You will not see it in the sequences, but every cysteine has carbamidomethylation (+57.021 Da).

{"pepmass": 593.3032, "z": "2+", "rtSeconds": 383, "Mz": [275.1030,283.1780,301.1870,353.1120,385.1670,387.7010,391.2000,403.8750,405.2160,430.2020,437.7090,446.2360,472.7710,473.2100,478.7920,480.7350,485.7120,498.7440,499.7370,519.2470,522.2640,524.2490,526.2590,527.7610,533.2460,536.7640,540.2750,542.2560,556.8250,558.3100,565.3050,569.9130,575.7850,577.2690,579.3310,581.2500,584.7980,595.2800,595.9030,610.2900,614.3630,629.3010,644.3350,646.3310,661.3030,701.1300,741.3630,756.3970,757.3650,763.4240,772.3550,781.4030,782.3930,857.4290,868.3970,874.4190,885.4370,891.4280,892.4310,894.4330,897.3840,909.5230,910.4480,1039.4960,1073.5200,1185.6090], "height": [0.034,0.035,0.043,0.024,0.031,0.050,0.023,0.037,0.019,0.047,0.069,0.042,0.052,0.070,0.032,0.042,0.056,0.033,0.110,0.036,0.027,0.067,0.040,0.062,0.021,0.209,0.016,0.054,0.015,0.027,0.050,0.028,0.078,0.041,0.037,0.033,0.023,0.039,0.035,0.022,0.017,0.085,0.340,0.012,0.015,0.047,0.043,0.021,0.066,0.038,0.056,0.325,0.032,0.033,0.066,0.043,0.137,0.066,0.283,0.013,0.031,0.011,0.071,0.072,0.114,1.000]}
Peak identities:
301.19,y3 +PGK
644.34,y6 +SQQ
781.40,y7 +H
391.20,y7^2
536.76,y9^2 +YQ
405.22,b3 +LYQ
629.30,b5 +HS
757.37,b6 +Q
885.44,b7 +Q
1039.50,b9 +PG
283.18,y3-18
540.28,y5-17
891.43,y8-18
892.43,y8-17
527.76,y9-18^2
868.40,b7-17
857.43,a7
584.80,prec-17^2
1185.61,prec
Candidate: LYQHSQQPGK, very strong
PTMs: none
Elemental formula: C52H80N16O16
Calculated mass: 1184.5938 Da
Mass error: -1.7 ppm
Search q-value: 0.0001
Protein match: Latent-transforming growth factor beta-binding protein 1 (LTBP1, Q14766)
Organism: Homo sapiens
Precursor neutral mass: 1184.592 Da
Order not shown by the fragments: Y2-Q3, P8-G9

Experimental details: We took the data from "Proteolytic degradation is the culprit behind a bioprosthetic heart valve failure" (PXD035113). Sample origin: Homo sapiens. enzyme=trypsin. Data acquired on maXis.